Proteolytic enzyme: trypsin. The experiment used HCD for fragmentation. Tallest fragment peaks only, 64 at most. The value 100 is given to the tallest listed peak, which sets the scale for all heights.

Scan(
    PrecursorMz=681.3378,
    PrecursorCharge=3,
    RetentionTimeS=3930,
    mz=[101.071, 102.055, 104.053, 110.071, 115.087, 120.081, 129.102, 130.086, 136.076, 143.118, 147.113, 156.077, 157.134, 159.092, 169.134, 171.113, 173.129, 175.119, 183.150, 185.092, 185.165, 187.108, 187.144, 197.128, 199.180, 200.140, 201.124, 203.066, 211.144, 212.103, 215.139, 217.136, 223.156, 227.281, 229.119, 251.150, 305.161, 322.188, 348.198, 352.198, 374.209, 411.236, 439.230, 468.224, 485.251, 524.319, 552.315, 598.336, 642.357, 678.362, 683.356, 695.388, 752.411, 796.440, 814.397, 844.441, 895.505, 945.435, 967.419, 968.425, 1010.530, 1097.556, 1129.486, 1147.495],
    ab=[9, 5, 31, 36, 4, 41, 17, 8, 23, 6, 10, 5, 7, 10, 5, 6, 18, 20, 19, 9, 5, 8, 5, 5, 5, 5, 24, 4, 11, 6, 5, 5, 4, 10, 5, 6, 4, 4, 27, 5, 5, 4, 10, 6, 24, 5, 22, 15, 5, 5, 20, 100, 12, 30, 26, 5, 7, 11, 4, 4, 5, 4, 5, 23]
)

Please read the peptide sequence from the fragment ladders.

In neutral form, the 3+ precursor at m/z 681.3378 has a mass of 2040.992 Da.

y series, read from the C-terminus, beginning at water plus a proton (19.018):
y1 175.119: +156.101 = R
y2 322.188: +147.069 = F
y3 485.251: +163.063 = Y
y4 598.336: +113.085 = L/I
y5 695.388: +97.052 = P
y6 796.440: +101.052 = T
y7 895.505: +99.065 = V
y8 1010.530: +115.025 = D
y9 1097.556: +87.026 = S
Gap between the last y ion and the whole peptide (MH+): 944.44 = a gap, not read here

Reading the b ions from the N-terminus, with a proton (1.007) as the start:
b2 201.124: +200.117 = a mass that would fit L/I + S, or T + V
b4 439.230: +238.106 = a mass that would fit H + T
b5 552.315: +113.085 = L/I
b6 683.356: +131.041 = M
b7 814.397: +131.041 = M
b8 945.435: +131.038 = M
b10 1147.495: +202.060 = a mass that would fit A + M, or C + V, or D + S

Together the steps give <200.117><238.106>LMMMSDVTPLYFR, with each open stretch written as its mass. Leu and Ile weigh the same, so both are written L.

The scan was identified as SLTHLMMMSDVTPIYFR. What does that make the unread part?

200.117 Da is SL, whose residues add up to 200.116.
238.106 Da is TH, whose residues add up to 238.107.
Calculated mass 2040.984 Da; observed 2040.992 Da.

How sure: 99%
Peak assignments: 104.053 imm(M), 110.071 imm(H), 120.081 imm(F), 136.076 imm(Y), 173.129 a2, 175.119 y1, 183.150 int. PI-CO, 187.144 int. LT-CO, 197.128 int. LT-H2O, 201.124 b2, 203.066 int. SD, 211.144 int. PI, 215.139 int. LT, 223.156 int. HL-CO, 251.150 int. HL, 305.161 y2-NH3, 322.188 y2, 348.198 y5(2+), 352.198 int. LTH, 374.209 int. PIY, 411.236 a4, 439.230 b4, 468.224 y3-NH3, 485.251 y3, 524.319 a5, 552.315 b5, 598.336 y4, 678.362 y5-NH3, 683.356 b6, 695.388 y5, 796.440 y6, 814.397 b7, 895.505 y7, 945.435 b8, 1010.530 y8, 1097.556 y9, 1129.486 b10-H2O, 1147.495 b10